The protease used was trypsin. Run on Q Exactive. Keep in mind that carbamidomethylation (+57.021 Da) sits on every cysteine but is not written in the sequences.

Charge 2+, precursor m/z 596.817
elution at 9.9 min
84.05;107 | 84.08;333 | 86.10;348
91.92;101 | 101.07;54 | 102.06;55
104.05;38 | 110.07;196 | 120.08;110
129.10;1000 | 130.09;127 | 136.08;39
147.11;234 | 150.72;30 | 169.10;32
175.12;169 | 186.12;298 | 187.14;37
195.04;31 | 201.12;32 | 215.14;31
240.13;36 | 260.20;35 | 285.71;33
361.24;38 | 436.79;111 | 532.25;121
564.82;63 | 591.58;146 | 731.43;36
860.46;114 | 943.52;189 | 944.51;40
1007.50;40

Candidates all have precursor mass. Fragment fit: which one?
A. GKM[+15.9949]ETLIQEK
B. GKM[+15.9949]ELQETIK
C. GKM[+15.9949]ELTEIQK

The answer is B. For the b and y ions, the match counts are 5 for A, 7 for B and 5 for C.

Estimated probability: 99%
Assignments: 84.05 is imm E-H2O, 84.08 is imm K-NH3, 86.10 is imm L/I, 101.07 is imm Q, 102.06 is imm E, 104.05 is imm M, 129.10 is y1-H2O, 130.09 is y1-NH3, 147.11 is y1, 169.10 is b2-NH3, 186.12 is b2, 260.20 is y2, 361.24 is y3, 564.82 is parent-CH4SO^2, 731.43 is y6, 860.46 is y7, 1007.50 is y8